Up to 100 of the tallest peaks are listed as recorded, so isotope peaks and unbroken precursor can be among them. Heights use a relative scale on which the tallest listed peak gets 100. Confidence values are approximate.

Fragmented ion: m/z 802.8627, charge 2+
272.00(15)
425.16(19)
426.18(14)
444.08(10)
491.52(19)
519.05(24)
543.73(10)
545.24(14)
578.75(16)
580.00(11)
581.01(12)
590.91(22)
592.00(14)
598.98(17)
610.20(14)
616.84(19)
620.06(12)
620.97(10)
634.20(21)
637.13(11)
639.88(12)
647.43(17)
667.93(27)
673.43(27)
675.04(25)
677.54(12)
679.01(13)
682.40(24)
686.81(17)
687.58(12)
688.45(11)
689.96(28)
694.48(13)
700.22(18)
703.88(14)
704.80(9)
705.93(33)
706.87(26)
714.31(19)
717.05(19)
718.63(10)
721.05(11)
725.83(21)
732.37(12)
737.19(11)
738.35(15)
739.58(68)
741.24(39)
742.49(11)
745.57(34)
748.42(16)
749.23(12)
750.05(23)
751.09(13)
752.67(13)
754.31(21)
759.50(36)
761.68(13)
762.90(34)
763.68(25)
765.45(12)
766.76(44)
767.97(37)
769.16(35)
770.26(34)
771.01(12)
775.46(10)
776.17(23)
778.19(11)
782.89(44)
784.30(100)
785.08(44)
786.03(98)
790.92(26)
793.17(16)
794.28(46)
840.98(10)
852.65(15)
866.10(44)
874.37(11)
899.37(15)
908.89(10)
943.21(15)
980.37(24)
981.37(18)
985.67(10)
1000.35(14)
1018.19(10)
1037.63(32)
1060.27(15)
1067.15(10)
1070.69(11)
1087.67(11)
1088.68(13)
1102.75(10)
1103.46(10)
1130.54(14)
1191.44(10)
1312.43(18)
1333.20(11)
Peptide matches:
* YEDC[Carbamidomethyl]GPPLQC[Carbamidomethyl]LPR: near certain
Modifications: carbamidomethylation on C4 and carbamidomethylation on C10
Mass error: -0.9 ppm
Bond coverage: 6 of 12
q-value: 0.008
Peak annotations:
272.00: y(2)
545.24: y(4)
673.43: y(5)
794.28: p-H2O²⁺
980.37: y(8)
981.37: y(8)+i
1037.63: y(9)
1060.27: b(9)
1312.43: y(11)

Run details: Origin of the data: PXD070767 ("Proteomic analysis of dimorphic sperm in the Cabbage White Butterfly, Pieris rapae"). The specimen is from Pieris rapae rapae. Experimental condition: health: wild-caught adult male. Proteolysis was carried out with trypsin. Mass spectrometer: Orbitrap Fusion Lumos. Fragmentation method: CID. Low-resolution MS/MS; allow 0.5 m/z on fragment masses.